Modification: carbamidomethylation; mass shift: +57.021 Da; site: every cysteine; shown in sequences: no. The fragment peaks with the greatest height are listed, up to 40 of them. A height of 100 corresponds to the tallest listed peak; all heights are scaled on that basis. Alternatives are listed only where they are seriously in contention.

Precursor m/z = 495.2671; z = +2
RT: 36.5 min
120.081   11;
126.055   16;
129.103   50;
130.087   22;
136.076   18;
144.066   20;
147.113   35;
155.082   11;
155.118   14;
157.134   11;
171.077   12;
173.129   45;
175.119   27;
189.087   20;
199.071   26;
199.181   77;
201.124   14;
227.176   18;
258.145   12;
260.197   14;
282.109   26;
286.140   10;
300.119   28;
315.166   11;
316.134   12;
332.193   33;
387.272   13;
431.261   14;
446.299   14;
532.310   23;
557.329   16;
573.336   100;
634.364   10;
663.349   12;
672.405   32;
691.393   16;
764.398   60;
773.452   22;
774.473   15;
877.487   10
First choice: DTTVGEVIR (0.99)
PTMs: none
Calculated mass: 988.5189 Da
Precursor error: +0.7 ppm
Bonds covered: 5 of 8
Observed mass: 988.520 Da
Explained peaks:
  573.336 y5
  672.405 y6
  300.119 b3-H2O
  175.119 y1
  199.071 b2-H2O
  773.452 y7
  189.087 a2
  387.272 y3
  258.145 int. TVG
  286.140 int. VGE

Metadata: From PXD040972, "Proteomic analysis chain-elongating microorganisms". Sample conditions: organism: Clostridium kluyveri-dominated enrichment culture; material: cell pellet; medium: mineral medium. Protein cleavage by trypsin. The fragmentation method was HCD, and the measurements were made on Q Exactive.